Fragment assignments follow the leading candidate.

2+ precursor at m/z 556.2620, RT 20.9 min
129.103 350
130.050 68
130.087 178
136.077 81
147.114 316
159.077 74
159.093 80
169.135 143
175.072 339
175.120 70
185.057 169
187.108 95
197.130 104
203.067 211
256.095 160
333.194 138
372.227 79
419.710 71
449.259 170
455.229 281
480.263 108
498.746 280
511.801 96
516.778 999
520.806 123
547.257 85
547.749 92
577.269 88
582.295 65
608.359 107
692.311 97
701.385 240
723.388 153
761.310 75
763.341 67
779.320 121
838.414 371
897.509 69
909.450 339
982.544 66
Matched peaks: y1 +K 147.114, y2 +W 333.194, y3 +F 480.263, y4 +K 608.359, y5 +D 723.388, y6 +D 838.414, y6²⁺ 419.710, y7 +A 909.450, y7²⁺ 455.229, y8²⁺ +S 498.746, b2 +DS 203.067, b7 779.320, y1-H2O 129.103, y1-NH3 130.087, b2-H2O 185.057, b3-H2O 256.095, b7-H2O 761.310, a2 175.072, prec-H2O²⁺ 547.257, prec-NH3²⁺ 547.749, int SA 159.077, W immonium 159.093
Leading candidate: DSADDKFWK (confidence 99%)
Modified residues: none; Molecular formula: C50H70N12O17; Monoisotopic mass: 1110.4982 Da; Matched intensity: 60%; Bonds covered: 8 of 8; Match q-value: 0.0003; Source protein: sulfate adenylyltransferase (sat, A0A4P6HMC6); Position in protein: 142-150; Specificity: one end was not made by the enzyme

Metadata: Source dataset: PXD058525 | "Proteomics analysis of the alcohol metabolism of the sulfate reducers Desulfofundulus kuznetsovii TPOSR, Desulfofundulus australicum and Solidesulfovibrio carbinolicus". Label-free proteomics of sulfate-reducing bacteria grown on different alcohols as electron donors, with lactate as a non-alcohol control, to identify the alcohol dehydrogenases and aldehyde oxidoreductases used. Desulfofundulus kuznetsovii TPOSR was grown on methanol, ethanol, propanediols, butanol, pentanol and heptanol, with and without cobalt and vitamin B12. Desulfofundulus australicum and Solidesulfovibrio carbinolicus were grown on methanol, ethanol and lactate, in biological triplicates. Sample details: material: cells; genotype: wild type; treatment: electron donor: methanol; dose: 20 mM; medium: sulfate basal medium with cobalt and vitamin B12; time: mid-exponential phase. Proteolysis: trypsin. Instrument used: Orbitrap Exploris 480. Fragmentation used: HCD.